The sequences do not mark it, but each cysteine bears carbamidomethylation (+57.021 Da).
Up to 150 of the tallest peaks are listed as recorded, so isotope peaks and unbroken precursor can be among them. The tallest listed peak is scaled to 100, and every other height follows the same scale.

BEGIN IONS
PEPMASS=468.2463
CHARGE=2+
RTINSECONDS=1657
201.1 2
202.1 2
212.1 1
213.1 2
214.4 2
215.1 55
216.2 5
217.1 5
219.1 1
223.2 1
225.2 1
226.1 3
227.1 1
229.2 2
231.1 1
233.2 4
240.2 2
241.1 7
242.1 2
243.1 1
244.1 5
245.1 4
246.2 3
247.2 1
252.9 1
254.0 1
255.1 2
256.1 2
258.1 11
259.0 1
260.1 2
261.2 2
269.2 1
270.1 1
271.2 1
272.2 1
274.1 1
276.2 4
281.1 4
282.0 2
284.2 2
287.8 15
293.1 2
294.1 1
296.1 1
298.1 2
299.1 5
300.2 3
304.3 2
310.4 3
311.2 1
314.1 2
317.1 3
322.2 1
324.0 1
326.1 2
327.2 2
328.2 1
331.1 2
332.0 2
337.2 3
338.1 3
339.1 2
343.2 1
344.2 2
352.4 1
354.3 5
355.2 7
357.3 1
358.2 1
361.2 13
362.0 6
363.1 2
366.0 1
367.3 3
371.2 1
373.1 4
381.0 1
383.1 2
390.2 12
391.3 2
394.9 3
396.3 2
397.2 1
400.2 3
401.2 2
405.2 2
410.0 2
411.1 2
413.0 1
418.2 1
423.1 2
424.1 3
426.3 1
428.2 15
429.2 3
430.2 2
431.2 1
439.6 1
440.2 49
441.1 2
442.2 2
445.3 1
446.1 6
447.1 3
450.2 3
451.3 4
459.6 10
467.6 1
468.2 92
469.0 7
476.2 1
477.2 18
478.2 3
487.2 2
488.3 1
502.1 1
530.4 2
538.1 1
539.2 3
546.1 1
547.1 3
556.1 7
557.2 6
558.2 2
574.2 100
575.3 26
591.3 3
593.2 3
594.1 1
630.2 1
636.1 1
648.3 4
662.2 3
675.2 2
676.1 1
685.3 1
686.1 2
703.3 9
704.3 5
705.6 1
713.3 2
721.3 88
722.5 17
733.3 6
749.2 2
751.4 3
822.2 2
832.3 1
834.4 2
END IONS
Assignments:
m/z 276.2: y(2)
m/z 390.2: y(3)
m/z 477.2: y(4)
m/z 574.2: y(5)
m/z 287.8: y(5)++
m/z 721.3: y(6)
m/z 361.2: y(6)++
m/z 215.1: b(2)
m/z 258.1: y(2)-H2O
m/z 373.1: y(3)-NH3
m/z 703.3: y(6)-H2O
m/z 391.3: y(3) 13C
m/z 478.2: y(4) 13C
m/z 575.3: y(5) 13C
m/z 722.5: y(6) 13C
Best match: TLFPSNEK
Match probability: 99%
PTMs: none | Calculated monoisotopic mass: 934.4760 Da | Precursor mass error: +2.2 ppm | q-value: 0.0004 | Protein match: ESX secretion system protein YukB (yukB, C0SPA7) | Residues: 970-977 | Protein's organism: Bacillus subtilis | Residues whose order the peaks leave open: T1-L2, E7-K8

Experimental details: Organism of origin: Bacillus subtilis subsp. subtilis NCIB 3610 = ATCC 6051 = DSM 10. Conditions of this sample: strain: NCIB 3610; material: pellicle biofilm cells; time: 32 h. Digestion enzyme: trypsin. Fragmentation was done with HCD. MS2 resolution: low (0.5 m/z tolerance).